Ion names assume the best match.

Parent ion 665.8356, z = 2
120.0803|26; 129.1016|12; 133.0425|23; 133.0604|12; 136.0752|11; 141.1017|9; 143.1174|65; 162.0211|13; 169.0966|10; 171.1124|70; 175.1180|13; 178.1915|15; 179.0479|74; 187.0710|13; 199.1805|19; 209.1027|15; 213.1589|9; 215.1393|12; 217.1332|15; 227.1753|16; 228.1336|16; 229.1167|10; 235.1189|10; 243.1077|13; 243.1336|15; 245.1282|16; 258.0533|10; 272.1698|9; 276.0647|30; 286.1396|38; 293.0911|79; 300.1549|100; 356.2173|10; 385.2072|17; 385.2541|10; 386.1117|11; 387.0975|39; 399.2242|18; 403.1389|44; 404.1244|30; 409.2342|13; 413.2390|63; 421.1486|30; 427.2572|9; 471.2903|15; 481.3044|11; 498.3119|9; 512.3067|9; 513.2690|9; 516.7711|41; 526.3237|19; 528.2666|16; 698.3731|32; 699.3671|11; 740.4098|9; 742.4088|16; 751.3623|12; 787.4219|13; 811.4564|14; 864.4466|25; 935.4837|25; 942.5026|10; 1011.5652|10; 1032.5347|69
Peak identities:
b3	300.1549
y2	293.0911
y1	179.0479
b2	171.1124
a2	143.1174
b4	413.2390
y3-H2O	403.1389
LGD internal	286.1396
b7	698.3731
y3-NH3	404.1244
y3	421.1486
y2-NH3	276.0647
Imm-C(cam)	133.0425
LL-CO internal	199.1805
b5	526.3237
LLGD internal	399.2242
GDIV internal	385.2072
LL internal	227.1753
VQ internal	228.1336
EL internal	243.1336
b8	811.4564
QN internal	243.1077
EL-CO internal	215.1393
ELL internal	356.2173
VE internal	229.1167
IV internal	213.1589
Leading candidate: AVELLGDIVQNC(cam)
Match confidence: 0.99
Modifications: carbamidomethylation on C12
Molecular formula: C56H95N15O20S
Explained intensity: 59%
Bonds covered: 9 of 11
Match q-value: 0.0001
Source protein: Cytochrome b-c1 complex subunit 1, mitochondrial (UQCRC1, P31930)
Peptide ends: one end was not made by the enzyme

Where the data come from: The biological source of the sample is Homo sapiens. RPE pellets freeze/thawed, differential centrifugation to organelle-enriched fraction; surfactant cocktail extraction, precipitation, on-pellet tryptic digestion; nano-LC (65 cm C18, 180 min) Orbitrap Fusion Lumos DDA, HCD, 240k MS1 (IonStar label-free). Cleavage enzyme: trypsin. These spectra were measured on Orbitrap Fusion Lumos.